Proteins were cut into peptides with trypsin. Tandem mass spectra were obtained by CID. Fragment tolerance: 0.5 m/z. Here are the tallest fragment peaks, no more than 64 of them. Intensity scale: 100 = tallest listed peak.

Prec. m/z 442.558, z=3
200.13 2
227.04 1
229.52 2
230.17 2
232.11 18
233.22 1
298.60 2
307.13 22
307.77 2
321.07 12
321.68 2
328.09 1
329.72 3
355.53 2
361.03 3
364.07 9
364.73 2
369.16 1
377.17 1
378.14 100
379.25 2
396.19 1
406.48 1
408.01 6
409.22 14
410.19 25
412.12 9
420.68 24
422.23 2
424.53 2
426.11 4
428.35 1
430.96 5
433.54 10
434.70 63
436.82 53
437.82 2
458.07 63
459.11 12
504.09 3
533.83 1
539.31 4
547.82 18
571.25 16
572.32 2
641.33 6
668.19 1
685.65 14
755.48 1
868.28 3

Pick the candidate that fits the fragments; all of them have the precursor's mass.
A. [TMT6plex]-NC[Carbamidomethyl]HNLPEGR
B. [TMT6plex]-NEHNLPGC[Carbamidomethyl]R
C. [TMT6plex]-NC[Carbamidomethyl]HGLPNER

It is A, [TMT6plex]-NC[Carbamidomethyl]HNLPEGR.

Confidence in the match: almost certain, 99%
Labelled peaks:
229.52: y4²⁺
232.11: y2
321.07: b3²⁺
361.03: y3
378.14: b4²⁺
412.12: y7²⁺
434.70: b5²⁺
436.82: precursor-H2O³⁺
458.07: y4
459.11: y4 M+1
504.09: b2
547.82: b7²⁺
571.25: y5
572.32: y5 M+1
641.33: b3
868.28: b5